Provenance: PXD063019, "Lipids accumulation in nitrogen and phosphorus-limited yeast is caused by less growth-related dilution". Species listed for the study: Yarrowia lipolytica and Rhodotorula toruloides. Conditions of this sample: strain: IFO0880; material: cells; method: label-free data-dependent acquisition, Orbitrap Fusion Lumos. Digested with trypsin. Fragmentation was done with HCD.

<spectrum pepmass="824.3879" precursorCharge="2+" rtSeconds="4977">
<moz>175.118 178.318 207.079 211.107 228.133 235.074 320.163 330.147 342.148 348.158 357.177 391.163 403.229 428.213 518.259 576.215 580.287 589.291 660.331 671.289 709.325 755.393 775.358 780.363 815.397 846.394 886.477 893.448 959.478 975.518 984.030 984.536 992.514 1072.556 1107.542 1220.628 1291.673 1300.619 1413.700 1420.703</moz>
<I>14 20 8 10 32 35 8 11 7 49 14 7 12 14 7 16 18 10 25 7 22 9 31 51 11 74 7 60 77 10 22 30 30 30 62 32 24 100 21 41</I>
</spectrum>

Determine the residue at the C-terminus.
The residue is arginine (R).

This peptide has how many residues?
Number of residues: 14.

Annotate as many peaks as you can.
y1 175.118; y3 403.229; y4 518.259; y5 589.291; y6 660.331; y7 775.358; y8 846.394; y9 959.478; y10 1072.556; y11 1300.619; y12 1413.700; b2 235.074; b3 348.158; b4 576.215; b3-H2O 330.147; b5-H2O 671.289; a2 207.079; a3 320.163; IC(nem) internal 342.148

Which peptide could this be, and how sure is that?
M(ox)SIC(nem)ILADAADIDR (almost certain, 99%)